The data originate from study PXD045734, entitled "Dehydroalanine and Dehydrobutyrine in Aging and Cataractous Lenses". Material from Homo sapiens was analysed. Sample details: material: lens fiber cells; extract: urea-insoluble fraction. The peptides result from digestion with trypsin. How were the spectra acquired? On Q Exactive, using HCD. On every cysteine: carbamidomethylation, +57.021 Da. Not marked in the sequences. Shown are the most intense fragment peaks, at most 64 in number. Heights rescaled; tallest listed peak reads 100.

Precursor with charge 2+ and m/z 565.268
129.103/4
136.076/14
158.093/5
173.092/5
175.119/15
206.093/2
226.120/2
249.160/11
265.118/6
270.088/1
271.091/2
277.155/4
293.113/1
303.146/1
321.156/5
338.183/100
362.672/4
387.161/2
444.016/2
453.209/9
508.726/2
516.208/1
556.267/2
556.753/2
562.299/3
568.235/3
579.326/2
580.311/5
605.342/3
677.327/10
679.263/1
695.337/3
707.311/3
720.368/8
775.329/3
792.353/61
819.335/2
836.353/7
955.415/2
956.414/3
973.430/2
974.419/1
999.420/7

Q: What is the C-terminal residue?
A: Arginine [R].

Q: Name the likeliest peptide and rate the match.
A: LYERDDYR
Posterior probability: 0.99

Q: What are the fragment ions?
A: [(338.183, "y2"), (792.353, "b6"), (175.119, "y1"), (136.076, "imm(Y)"), (249.160, "a2"), (677.327, "b5"), (453.209, "y3"), (999.420, "y7-NH3"), (836.353, "y6-NH3"), (265.118, "int YE-CO"), (321.156, "y2-NH3"), (158.093, "y1-NH3"), (277.155, "b2"), (362.672, "y5++"), (562.299, "b4"), (568.235, "y4"), (707.311, "y5-NH3"), (775.329, "b6-NH3"), (387.161, "int RDD"), (556.753, "p-NH3++"), (508.726, "y7++"), (955.415, "b7"), (556.267, "p-H2O++"), (516.208, "int ERDD"), (293.113, "int YE")]

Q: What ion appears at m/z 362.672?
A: m/z 362.672: y5++, the last 5 residues (RDDYR), charge 2+.

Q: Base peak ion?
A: Identity of m/z 338.183: y2 - the last 2 residues (YR), charge 1+.

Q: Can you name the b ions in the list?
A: b2, b4, b5, b6 and b7.

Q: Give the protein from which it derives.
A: Gamma-crystallin A (CRYGA, P11844), residues 92 to 99.